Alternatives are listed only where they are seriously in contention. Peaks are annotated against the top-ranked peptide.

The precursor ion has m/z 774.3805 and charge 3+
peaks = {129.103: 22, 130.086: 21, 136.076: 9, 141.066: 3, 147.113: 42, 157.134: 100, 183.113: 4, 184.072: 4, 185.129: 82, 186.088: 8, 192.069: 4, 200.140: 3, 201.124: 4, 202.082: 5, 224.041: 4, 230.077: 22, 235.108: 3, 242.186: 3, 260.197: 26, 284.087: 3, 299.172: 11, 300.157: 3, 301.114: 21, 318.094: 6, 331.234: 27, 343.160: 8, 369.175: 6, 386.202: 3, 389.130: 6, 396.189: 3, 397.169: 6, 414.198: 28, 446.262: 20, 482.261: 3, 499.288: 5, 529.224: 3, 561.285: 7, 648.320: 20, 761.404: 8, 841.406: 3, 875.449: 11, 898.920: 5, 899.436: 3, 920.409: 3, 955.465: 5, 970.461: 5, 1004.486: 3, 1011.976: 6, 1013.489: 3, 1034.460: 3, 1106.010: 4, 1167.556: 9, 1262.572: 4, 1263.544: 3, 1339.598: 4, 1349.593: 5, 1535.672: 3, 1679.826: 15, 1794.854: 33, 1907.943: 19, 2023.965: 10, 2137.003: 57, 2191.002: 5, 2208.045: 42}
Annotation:
- y1-H2O, 129.103
- y1-NH3, 130.086
- immonium Y, 136.076
- y1, 147.113
- a2, 157.134
- LS-H2O internal, 183.113
- b2, 185.129
- AN internal, 186.088
- LS internal, 201.124
- ND-CO internal, 202.082
- ND internal, 230.077
- y2-H2O, 242.186
- y2, 260.197
- b3, 299.172
- IDA internal, 300.157
- AND internal, 301.114
- SDD internal, 318.094
- y3, 331.234
- NDI internal, 343.160
- a4, 386.202
- SDDA internal, 389.130
- b4-H2O, 396.189
- b4-NH3, 397.169
- b4, 414.198
- y4, 446.262
- y5, 561.285
- y6, 648.320
- y7, 761.404
- y8, 875.449
- y9, 1004.486
- y18^2, 1011.976
- y10, 1167.556
- y12, 1339.598
- y15, 1679.826
- y16, 1794.854
- y17, 1907.943
- y19, 2137.003
- y20-NH3, 2191.002
- y20, 2208.045
Putative peptide: IANDIDAIRGDYENLSDDALK (almost certain, 99%)
Precursor mass error: +0.6 ppm | Explained intensity: 88% | Cleavages seen: 17 of 20 | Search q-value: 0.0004 | Protein: Protein translocase subunit SecA (secA, P28366) | Position in protein: 22-42 | Protein's organism: Bacillus subtilis | Order taken from the database: A7-R9, G10-D11

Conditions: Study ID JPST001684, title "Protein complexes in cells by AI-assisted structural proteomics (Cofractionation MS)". Sample source (organism): Bacillus subtilis subsp. subtilis str. 168. Sample details: strain: 168. Protease used: trypsin. The mass spectrometer used for acquisition was Q Exactive.